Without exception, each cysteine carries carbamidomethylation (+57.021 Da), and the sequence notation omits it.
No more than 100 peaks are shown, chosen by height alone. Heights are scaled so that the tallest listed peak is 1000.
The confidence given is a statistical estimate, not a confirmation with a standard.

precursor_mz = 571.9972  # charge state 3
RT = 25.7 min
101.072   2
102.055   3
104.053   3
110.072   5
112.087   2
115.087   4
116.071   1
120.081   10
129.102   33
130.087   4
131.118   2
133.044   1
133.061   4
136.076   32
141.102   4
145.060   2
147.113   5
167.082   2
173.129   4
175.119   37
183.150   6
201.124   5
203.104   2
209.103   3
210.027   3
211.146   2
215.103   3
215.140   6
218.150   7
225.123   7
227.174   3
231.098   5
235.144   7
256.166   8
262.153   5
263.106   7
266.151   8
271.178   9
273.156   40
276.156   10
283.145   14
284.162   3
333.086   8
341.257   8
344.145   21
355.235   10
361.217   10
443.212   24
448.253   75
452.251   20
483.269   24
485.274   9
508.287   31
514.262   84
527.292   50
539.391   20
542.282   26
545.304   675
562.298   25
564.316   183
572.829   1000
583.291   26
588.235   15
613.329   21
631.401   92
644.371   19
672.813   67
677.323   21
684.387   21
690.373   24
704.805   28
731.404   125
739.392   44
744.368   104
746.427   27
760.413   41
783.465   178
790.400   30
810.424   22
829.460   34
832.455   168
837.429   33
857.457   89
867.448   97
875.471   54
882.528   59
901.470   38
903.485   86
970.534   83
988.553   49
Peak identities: y(1) +R 175.119; y(2) +S 262.153; y(3) +V 361.217; y(4) +S 448.253; y(5) +P 545.304; y(5)^2+ 273.156; y(6) +V 644.371; y(7) +S 731.404; y(8) +T 832.455; b(3) +IKV 341.257; b(5) +VV 539.391; b(7) +DE 783.465; b(8) +V 882.528; y(5)-18 527.292; VT-28 internal 173.129; VT internal 201.124; VD internal 215.103; SVP-18 internal 266.151; SVP internal 284.162; VDE internal 344.145; VVDE internal 443.212; immonium E 102.055; immonium R-17 112.087
Candidates: {"IKVVVDEVTSVPSVSR": 0.99}
PTMs: none
Calculated mass: 1712.9672 Da
Precursor error: +1.5 ppm
Protein match: NADH:ubiquinone oxidoreductase 30kDa subunit domain-containing protein (PPAR00522_LOCUS17998, A0A7S0VFV2)
Neutral mass: 1712.970 Da
Stretches of unproven order: I1-V3, D6-E7

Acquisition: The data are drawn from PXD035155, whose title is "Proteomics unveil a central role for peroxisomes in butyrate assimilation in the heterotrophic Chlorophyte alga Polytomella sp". Sample from Polytomella sp. SAG 198.80. Conditions of this sample: strain: SAG 198.80; material: cells; medium: HBP medium with butyrate (1 gC/L); time: exponential growth phase. The digestion used trypsin. The experiment used Q Exactive HF as its mass spectrometer.